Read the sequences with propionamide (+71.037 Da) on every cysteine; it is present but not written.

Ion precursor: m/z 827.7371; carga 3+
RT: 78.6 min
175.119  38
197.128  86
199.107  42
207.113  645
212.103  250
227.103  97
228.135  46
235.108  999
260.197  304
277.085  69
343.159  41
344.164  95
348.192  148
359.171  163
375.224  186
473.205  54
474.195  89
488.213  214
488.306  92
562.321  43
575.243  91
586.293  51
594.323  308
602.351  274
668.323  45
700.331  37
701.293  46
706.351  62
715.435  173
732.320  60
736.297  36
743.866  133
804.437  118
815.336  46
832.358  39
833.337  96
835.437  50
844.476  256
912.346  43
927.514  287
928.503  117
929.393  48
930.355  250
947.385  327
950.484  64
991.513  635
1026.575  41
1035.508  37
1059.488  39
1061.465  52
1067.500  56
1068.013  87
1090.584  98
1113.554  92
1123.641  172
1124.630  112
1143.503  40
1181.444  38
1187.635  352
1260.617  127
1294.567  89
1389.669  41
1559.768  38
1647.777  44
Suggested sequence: AYIPNFESGSNNPVM(+15.99)EINLDLK
Confidence: 0.99
Elemental formula: C109H169N27O37S
Precursor error: +0.1 ppm
Intensity explained: 72%
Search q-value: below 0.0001
Protein match: Low-density lipoprotein receptor-related protein 2 (LRP2, F1N6H1)
Protein positions: 4115-4136
Protein's organism: Bos taurus
Residues whose order the peaks leave open: A1-Y2, P4-F6, E7-S8, G9-N12, L21-K22
Labelled peaks:
y2 260.197
y3 375.224
y4 488.306
y5 602.351
y6 715.435
y7 844.476
y8 991.513
y9 1090.584
y10 1187.635
y10^2 594.323
y14 1559.768
y19^2 1067.500
b2 235.108
b3 348.192
b6 706.351
b12 1294.567
y8-CH4SO 927.514
y10-CH4SO 1123.641
y10-CH4SO^2 562.321
y19-CH4SO^2 1035.508
a2 207.113
internal PV 197.128
internal PN 212.103
internal IN 228.135
internal M(+15.99)E 277.085
internal NLD 343.159
internal PVM(+15.99) 344.164
internal PNF 359.171
internal PVM(+15.99)E 473.205
internal PNFE 488.213
internal PNFES 575.243
internal PVM(+15.99)EI 586.293
internal PVM(+15.99)EIN 700.331

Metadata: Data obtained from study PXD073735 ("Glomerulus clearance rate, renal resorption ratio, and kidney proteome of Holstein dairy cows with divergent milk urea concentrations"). The sample under study is from Bos taurus. Sample details: strain: German Holstein; material: kidney cortex and medulla; medium: total mixed ration, 15% crude protein. Protein cleavage by trypsin. Instrument of acquisition: Q Exactive HF.